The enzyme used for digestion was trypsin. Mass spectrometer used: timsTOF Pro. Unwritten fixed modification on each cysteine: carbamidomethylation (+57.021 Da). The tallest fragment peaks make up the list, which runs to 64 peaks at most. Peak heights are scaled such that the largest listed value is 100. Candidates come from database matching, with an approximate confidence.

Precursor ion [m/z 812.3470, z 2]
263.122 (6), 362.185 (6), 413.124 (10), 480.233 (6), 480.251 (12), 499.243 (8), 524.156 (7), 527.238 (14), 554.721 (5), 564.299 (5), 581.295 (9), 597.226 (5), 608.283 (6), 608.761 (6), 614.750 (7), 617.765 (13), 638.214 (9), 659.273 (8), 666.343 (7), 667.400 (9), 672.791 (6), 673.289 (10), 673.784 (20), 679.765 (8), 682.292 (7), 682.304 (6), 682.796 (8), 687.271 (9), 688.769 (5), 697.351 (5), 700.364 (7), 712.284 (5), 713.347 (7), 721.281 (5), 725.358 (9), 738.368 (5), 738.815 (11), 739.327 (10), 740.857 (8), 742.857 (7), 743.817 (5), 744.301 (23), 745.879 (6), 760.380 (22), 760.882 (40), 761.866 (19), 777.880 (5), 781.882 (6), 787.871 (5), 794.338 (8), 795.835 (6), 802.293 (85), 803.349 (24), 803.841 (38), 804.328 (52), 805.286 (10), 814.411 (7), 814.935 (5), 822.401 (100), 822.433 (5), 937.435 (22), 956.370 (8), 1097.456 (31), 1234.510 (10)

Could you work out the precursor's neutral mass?
1622.679 Da, from (m/z − 1.00728) × 2.

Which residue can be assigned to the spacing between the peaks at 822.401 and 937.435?
The gap equals 115.034 and corresponds to aspartate (D), which has a residue mass of 115.027.

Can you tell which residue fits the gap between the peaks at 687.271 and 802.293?
The gap amounts to 115.022; the matching residue is aspartate (D) at residue mass 115.027.

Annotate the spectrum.
480.251: y4+
499.243: a4+
527.238: b4+
581.295: y5+
659.273: a5+
679.765: b12-H2O++
687.271: b5+
688.769: b12++
725.358: y7+
738.815: y13++
802.293: b6+
803.349: p-H2O++
803.841: p-NH3++
822.401: y8+
937.435: y9+
956.370: b8+
1097.456: y10+

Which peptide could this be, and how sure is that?
FHQNCDPGSTTMTK
Confidence: 99%

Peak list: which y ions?
y4, y5, y7, y8, y9, y10 and y13.

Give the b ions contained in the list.
b4, b5, b6, b8 and b12.